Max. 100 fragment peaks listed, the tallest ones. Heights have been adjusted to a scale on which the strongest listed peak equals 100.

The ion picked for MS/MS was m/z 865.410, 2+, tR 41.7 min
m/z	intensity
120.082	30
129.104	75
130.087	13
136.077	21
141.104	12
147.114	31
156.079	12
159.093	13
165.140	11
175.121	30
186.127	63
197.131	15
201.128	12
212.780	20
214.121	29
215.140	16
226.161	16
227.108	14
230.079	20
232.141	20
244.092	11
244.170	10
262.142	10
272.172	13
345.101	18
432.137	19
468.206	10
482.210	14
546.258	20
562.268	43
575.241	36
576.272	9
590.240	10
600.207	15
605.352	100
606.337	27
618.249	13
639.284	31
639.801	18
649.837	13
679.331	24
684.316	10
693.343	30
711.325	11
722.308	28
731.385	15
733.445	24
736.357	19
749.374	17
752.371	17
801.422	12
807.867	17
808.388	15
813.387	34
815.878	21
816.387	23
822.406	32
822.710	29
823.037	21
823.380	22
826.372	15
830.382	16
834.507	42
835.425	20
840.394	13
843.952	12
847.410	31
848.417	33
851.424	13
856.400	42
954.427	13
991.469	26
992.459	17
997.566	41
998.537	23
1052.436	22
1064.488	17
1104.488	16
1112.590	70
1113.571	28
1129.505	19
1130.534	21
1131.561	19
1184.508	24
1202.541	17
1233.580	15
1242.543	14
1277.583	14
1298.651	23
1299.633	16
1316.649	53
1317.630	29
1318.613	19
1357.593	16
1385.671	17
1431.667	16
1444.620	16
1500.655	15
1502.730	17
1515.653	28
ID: DNDSWDYTKPYLGR (0.99)
Calculated mass: 1728.7744 Da; Bond coverage: 10 of 13; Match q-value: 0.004; Termini: one end was not made by the enzyme; Residues whose order the peaks leave open: Y7-T8, P10-L12
Assignments: imm(Y) at 136.08, imm(W) at 159.09, y1 at 175.12, b2 at 230.08, y2 at 232.14, b3 at 345.10, b4 at 432.14, b5-H2O at 600.21, y5 at 605.35, y10++ at 649.84, y11++ at 693.34, y6 at 733.45, y13++ at 807.87, precursor-H2O++ at 856.40, y8 at 997.57, y9 at 1112.59, y10 at 1298.65, y11 at 1385.67

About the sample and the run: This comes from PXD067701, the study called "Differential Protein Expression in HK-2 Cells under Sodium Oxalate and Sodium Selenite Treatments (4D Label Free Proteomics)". Derived from Homo sapiens. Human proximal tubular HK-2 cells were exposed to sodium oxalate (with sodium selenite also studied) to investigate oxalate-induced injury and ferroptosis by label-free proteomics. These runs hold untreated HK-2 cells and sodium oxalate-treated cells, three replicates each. Experimental condition: strain: HK-2; material: cells; treatment: sodium oxalate. Peptides were produced with trypsin as the protease. Recorded with HCD fragmentation (instrument: Q Exactive).